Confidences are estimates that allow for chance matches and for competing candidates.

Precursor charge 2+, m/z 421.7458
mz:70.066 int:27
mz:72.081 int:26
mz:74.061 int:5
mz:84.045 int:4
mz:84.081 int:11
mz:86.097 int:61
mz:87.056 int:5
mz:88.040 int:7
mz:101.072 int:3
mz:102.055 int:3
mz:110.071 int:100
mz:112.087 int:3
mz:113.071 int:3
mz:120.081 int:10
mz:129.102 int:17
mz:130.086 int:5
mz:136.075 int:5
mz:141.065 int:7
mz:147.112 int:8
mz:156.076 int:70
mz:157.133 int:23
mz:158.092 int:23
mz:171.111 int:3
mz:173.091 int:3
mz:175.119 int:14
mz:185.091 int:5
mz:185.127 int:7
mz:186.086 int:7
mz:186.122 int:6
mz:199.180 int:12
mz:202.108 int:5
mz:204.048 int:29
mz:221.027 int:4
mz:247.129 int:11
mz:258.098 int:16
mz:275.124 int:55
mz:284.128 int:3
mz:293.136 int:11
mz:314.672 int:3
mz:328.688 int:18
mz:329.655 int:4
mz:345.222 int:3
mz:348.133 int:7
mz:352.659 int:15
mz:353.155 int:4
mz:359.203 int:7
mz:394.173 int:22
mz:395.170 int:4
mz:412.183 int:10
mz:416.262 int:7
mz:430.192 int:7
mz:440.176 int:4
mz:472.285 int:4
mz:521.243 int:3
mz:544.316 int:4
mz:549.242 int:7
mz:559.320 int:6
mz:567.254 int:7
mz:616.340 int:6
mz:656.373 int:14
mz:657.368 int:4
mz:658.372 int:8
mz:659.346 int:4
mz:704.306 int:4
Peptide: ALNQALGR
Assignment confidence: very high, 99%
Not ruled out: none found
Elemental formula: C35H63N13O11 | Error: +0.1 ppm | Intensity explained: 21% | From protein: Fanconi anemia group J protein (BRIP1, Q9BX63) | Species: Homo sapiens
Peak assignments: 175.12 -> y1; 345.22 -> y3; 416.26 -> y4; 544.32 -> y5; 658.37 -> y6; 185.13 -> b2; 158.09 -> y1-NH3; 157.13 -> a2; 84.05 -> immonium Q-NH3; 86.10 -> immonium L/I; 87.06 -> immonium N; 101.07 -> immonium Q; 112.09 -> immonium R-NH3

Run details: The sample was prepared from Homo sapiens. Conditions of this sample: strain: HEK293; material: cell lysate; extract: GFP-Trap affinity pull-down. Digestion was done with trypsin. The mass spectrometer used was Q Exactive HF-X, with HCD as the fragmentation method.